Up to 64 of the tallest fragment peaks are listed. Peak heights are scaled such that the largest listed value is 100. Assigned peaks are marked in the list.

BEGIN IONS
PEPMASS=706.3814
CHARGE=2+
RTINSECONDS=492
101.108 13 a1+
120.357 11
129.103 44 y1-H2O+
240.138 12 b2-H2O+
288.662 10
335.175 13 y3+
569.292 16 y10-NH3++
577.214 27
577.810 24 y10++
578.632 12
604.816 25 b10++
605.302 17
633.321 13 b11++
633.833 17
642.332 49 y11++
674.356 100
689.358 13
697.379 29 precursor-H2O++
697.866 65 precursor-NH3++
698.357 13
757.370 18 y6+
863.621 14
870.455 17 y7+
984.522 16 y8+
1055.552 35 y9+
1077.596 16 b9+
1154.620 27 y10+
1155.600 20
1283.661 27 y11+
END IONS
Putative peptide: KEVANLRHEMGK
Estimated confidence: 99%
Lower-ranked matches: none close
Precursor error: +5.7 ppm; Explained intensity: 65%; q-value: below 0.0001; Protein: Small ribosomal subunit protein uS2 (rpsB, A0A8S0Y3Y4); Residues: 132-143; Species: Acididesulfobacillus acetoxydans; Observed mass: 1410.748 Da; Order taken from the database: R7-E9

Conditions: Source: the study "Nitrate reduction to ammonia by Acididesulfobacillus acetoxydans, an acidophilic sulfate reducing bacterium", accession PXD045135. The sample is from Acididesulfobacillus acetoxydans. The sample: strain: DSM 29876; material: cells; medium: anoxic basal medium with glycerol and yeast extract; time: mid-exponential phase; treatment: sulfate as electron acceptor (20 mM sulfate). The proteins underwent trypsin digestion. Setup: Orbitrap Exploris 480, HCD.